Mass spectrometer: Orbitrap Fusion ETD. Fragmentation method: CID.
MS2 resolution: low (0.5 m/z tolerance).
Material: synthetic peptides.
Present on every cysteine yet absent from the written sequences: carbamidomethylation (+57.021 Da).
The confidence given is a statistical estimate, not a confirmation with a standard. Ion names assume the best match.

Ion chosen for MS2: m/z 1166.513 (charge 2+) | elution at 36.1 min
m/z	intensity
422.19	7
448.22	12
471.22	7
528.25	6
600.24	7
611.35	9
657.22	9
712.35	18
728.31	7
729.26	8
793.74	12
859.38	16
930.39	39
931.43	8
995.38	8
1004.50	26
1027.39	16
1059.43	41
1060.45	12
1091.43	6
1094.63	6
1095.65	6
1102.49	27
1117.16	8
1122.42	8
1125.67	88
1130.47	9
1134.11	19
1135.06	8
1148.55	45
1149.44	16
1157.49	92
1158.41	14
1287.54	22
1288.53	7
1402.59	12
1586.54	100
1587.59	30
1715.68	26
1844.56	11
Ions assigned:
- y3, 448.22
- y4, 611.35
- y5, 712.35
- y6, 859.38
- y8, 1059.43
- y10, 1287.54
- y13, 1586.54
- y13++, 793.74
- y14, 1715.68
- y15, 1844.56
- y16++, 1004.50
- y18++, 1102.49
- y16-H2O++, 995.38
- b4-NH3, 471.22
- b5-NH3, 600.24
- b6-H2O, 728.31
- b6-NH3, 729.26
- b9-H2O, 1027.39
- y7 or b8, 930.39
- y11 or b12, 1402.59
- parent-H2O++, 1157.49
- y8 M+1, 1060.45
- y10 M+1, 1288.53
- y13 M+1, 1587.59
Proposed peptides:
1) QPVYEEPSDEVEAM(+15.99)TYLCR, almost certain
Order not shown by the fragments: P2-V3, P7-D9, E10-V11, E12-A13, L17-R19